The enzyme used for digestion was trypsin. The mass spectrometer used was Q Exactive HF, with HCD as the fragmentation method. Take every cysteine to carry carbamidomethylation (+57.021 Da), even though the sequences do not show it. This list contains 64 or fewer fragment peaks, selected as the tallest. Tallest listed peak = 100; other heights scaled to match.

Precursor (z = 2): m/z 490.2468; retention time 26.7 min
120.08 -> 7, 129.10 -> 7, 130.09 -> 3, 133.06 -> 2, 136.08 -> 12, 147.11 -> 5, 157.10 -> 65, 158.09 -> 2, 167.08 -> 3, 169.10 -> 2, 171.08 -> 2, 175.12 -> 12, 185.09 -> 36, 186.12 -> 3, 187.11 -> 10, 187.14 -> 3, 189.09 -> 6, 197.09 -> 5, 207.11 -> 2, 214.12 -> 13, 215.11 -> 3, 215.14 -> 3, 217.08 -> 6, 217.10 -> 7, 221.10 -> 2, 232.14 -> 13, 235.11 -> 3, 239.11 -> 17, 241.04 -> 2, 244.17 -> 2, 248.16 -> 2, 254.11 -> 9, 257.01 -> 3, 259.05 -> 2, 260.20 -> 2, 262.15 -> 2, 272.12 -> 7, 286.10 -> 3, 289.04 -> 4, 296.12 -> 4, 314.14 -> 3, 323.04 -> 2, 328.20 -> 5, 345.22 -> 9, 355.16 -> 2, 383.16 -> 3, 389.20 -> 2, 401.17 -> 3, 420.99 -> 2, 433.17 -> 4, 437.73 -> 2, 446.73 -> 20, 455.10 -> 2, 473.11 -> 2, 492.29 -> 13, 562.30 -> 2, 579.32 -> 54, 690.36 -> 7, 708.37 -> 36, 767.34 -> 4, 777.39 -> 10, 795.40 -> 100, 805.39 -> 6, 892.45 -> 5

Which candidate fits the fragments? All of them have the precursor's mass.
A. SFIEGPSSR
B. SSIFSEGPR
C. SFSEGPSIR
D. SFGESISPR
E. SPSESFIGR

Candidate E. Looking at matched b and y ions, we get 6 for A, 4 for B, 5 for C, 5 for D and 12 for E.

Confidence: 0.99
Fragment ions: 795.40 (y7), 157.10 (a2), 579.32 (y5), 185.09 (b2), 708.37 (y6), 446.73 (y8++), 492.29 (y4), 232.14 (y2), 175.12 (y1), 777.39 (y7-H2O), 254.11 (b3-H2O), 345.22 (y3), 120.08 (F immonium), 272.12 (b3), 690.36 (y6-H2O), 217.10 (int(SF-H2O)), 189.09 (int(SE-CO)), 217.08 (int(SE)), 892.45 (y8), 328.20 (y3-NH3), 296.12 (int(PSE-H2O)), 215.11 (y2-NH3), 401.17 (b4), 314.14 (int(PSE)), 383.16 (b4-H2O), 167.08 (b2-H2O), 235.11 (int(SF)), 158.09 (y1-NH3), 389.20 (y7-H2O++), 437.73 (y8-H2O++), 207.11 (int(SF-CO)), 562.30 (y5-NH3)